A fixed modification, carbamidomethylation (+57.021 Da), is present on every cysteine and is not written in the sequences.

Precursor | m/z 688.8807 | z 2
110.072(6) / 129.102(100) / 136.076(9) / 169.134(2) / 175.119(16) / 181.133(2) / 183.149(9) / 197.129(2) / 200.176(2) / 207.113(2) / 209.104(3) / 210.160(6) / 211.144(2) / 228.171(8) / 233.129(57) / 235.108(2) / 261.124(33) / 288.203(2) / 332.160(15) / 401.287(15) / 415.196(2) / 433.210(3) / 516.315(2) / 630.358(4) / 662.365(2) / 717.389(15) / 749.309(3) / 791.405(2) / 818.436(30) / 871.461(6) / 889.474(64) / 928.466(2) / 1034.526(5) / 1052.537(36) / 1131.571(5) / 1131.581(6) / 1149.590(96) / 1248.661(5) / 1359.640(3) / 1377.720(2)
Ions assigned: imm Y 136.076, internal-VP-28 169.134, y1 175.119, internal-VP 197.129, a2 200.176, internal-YA-28 207.113, b2-18 210.160, b2-17 211.144, b2 228.171, internal-PY-28 233.129, internal-YA 235.108, internal-PY 261.124, y2 288.203, internal-PYA 332.160, y3 401.287, internal-PYAT 433.210, y4 516.315, y5 630.358, y6 717.389, y7 818.436, y8-18 871.461, y8 889.474, y9-18 1034.526, y9 1052.537, y10-18 1131.581, y10 1149.590, y11 1248.661
Proposed peptide: KVPYATSNDLIR
Estimated confidence: 0.99
Next best: none in contention
Molecular formula: C61H101N17O19
Bond coverage: 11 of 11
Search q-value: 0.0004
Stretches of unproven order: none

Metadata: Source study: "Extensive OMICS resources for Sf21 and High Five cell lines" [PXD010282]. The study's record names Spodoptera frugiperda and Trichoplusia ni. Conditions of this sample: strain: Sf21; material: cells; extract: tryptic peptides, high pH reversed-phase prefractionated; method: MaxQuant Andromeda peak list, HCD FTMS. Proteolysis: trypsin. Peaks come from MaxQuant's processed lists, in which most multiply charged fragments are given as 1+.